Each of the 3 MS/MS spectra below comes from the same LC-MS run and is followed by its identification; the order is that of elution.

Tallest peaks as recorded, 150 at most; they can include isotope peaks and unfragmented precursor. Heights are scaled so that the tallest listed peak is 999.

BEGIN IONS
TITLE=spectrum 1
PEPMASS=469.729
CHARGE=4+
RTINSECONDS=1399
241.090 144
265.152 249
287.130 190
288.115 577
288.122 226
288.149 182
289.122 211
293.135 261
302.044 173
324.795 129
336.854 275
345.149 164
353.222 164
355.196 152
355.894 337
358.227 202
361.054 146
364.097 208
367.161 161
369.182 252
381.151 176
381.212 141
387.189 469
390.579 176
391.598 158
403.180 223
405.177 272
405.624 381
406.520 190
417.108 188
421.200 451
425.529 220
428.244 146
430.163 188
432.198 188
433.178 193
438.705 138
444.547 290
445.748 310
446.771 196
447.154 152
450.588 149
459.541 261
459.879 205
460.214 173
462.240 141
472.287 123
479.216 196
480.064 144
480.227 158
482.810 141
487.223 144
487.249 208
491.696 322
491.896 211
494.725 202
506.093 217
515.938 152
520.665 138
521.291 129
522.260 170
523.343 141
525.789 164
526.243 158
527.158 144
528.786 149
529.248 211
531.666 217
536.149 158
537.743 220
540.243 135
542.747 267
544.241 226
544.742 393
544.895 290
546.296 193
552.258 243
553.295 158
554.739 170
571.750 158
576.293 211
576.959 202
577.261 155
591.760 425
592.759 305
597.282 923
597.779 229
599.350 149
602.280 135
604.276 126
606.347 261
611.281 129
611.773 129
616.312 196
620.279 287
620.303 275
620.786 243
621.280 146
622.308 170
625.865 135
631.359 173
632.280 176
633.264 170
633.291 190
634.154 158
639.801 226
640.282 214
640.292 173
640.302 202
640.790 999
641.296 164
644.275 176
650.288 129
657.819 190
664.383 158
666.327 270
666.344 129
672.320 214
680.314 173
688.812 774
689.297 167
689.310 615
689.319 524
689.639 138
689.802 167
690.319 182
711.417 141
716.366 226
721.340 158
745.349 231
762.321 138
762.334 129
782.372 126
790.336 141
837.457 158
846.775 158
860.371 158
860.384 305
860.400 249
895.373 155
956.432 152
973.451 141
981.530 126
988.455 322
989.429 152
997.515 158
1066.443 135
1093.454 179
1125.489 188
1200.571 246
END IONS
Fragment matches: 288.122 = b3, 293.135 = y2, 369.182 = b4-H2O, 387.189 = b4, 403.180 = y3-H2O, 421.200 = y3, 459.541 = y11^3, 459.879 = y11^3 iso1, 460.214 = y11^3 iso2, 526.243 = y8^2, 591.760 = y9^2, 622.308 = b11^2, 633.264 = y5, 640.282 = y10^2, 688.812 = y11^2, 689.310 = y11^2 iso1, 689.319 = y11^2 iso1, 745.349 = y12^2, 762.334 = y6-H2O, 895.373 = y7, 981.530 = b9
Match: TGEVIPPMRDFPDQHH
Certainty: high, 99%

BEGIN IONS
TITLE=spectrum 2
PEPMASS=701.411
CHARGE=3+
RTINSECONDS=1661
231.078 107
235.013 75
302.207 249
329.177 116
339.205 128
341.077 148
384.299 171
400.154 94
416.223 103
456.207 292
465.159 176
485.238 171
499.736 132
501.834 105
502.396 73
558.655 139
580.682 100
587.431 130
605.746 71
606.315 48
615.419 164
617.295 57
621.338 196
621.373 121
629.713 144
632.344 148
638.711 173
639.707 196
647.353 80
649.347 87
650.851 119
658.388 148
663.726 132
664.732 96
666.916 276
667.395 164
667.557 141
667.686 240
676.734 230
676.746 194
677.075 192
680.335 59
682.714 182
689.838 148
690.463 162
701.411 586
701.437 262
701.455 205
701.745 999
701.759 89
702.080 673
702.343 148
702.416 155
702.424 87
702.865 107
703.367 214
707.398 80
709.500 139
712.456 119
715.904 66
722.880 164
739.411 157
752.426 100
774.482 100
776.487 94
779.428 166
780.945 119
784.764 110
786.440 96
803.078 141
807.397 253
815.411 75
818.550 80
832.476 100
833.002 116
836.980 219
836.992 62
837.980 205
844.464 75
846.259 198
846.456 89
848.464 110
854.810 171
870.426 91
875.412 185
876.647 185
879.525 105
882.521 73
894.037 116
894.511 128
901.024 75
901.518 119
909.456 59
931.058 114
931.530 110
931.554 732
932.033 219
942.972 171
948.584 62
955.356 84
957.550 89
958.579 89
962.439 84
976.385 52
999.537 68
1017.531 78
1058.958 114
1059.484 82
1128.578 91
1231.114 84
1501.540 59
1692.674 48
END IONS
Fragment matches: 302.207 = y3, 339.205 = b3, 666.916 = y12^2, 690.463 = y6, 701.411 = p^3, 701.745 = p^3 iso1, 702.080 = p^3 iso2, 702.416 = p^3 iso3, 715.904 = y13-NH3^2, 818.550 = y7, 844.464 = b15^2, 882.521 = y16^2, 901.024 = b16^2, 901.518 = b16^2 iso1, 931.058 = y17^2, 957.550 = b17^2
Match: (ac)-AKPTSKDSGLKEKFKILLG
Certainty: fairly high, 90%

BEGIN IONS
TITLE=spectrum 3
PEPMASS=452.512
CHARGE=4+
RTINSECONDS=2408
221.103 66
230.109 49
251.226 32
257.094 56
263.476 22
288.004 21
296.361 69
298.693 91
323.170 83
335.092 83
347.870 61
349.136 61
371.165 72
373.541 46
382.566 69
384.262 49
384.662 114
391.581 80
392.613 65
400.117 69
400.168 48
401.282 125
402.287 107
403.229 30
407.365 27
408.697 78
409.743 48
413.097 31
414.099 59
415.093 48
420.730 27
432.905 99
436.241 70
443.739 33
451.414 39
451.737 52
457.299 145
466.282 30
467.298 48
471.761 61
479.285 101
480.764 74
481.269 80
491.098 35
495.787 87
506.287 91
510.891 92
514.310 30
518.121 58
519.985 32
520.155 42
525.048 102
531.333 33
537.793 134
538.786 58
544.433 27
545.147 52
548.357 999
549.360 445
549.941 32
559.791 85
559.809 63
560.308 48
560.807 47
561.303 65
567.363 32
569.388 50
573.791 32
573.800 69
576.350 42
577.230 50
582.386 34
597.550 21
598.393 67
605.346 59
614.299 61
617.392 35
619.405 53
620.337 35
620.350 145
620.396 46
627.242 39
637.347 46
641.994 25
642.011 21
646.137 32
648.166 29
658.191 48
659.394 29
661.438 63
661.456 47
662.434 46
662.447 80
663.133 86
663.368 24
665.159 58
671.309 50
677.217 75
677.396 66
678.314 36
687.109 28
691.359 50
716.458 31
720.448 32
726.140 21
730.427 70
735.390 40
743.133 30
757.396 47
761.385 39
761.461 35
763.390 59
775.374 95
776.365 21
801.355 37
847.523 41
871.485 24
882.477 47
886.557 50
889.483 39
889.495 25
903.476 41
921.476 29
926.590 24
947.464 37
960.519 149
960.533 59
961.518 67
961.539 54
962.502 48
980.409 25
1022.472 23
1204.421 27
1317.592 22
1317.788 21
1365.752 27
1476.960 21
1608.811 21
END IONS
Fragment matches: 384.262 = y3-NH3, 467.298 = b5-NH3, 471.761 = b9-H2O^2, 480.764 = b9^2, 481.269 = b9^2 iso1, 531.333 = y4-NH3, 548.357 = y4, 549.360 = y4 iso1, 573.800 = b10^2, 661.438 = y5, 730.427 = b7-H2O, 847.523 = y6, 960.519 = b9, 961.518 = b9 iso1
Match: AKKVGYTPDWIFLLR
Certainty: fairly high, 90%

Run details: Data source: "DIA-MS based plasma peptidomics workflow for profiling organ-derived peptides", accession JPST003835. This sample is of Mus musculus origin. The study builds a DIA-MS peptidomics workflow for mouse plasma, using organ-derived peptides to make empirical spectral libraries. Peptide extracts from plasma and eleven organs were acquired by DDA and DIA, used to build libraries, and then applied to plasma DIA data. Take into account that no protease digestion was applied to these peptides. Instrument for these spectra: timsTOF HT.